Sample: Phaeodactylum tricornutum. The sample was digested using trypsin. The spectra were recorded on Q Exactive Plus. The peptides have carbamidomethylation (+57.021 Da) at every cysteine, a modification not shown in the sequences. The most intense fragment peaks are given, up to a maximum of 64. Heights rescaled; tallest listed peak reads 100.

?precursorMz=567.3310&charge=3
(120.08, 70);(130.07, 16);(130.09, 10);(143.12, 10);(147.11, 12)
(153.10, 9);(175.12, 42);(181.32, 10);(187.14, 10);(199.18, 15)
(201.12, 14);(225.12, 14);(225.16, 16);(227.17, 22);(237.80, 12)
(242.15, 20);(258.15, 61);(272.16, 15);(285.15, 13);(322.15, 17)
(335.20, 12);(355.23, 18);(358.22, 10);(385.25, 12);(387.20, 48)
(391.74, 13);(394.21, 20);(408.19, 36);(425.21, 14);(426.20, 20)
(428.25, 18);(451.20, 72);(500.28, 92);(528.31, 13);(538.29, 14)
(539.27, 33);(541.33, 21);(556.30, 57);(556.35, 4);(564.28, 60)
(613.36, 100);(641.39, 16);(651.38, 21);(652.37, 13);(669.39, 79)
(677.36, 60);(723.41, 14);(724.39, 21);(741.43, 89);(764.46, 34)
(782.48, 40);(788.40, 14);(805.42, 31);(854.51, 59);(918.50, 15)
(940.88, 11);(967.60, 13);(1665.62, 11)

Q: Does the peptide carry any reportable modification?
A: Yes. Modification list: oxidation on M14.

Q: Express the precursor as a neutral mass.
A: Evaluating 3 × (m/z − 1.00728) gives 1698.971 Da.

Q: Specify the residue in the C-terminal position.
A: The residue is arginine (R).

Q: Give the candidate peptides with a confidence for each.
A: QGVTGLILLQLLEM[Oxidation]R
Confidence in the match: 99%

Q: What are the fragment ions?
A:
m/z 175.12: y1
m/z 199.18: int. LI-CO
m/z 201.12: int. VT
m/z 227.17: int. LI
m/z 242.15: int. LQ
m/z 258.15: y2-CH4SO
m/z 272.16: int. TGL
m/z 285.15: b3
m/z 322.15: y2
m/z 355.23: int. LLQ
m/z 385.25: int. TGLI
m/z 387.20: y3-CH4SO
m/z 394.21: y6-H2O^2+
m/z 425.21: b5-H2O
m/z 426.20: b5-NH3
m/z 451.20: y3
m/z 500.28: y4-CH4SO
m/z 528.31: a6
m/z 538.29: b6-H2O
m/z 556.30: b6
m/z 564.28: y4
m/z 613.36: y5-CH4SO
m/z 641.39: a7
m/z 651.38: b7-H2O
m/z 669.39: b7
m/z 677.36: y5
m/z 741.43: y6-CH4SO
m/z 764.46: b8-H2O
m/z 782.48: b8
m/z 788.40: y6-NH3
m/z 805.42: y6
m/z 854.51: y7-CH4SO
m/z 918.50: y7

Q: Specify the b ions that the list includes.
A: b3, b6, b7 and b8.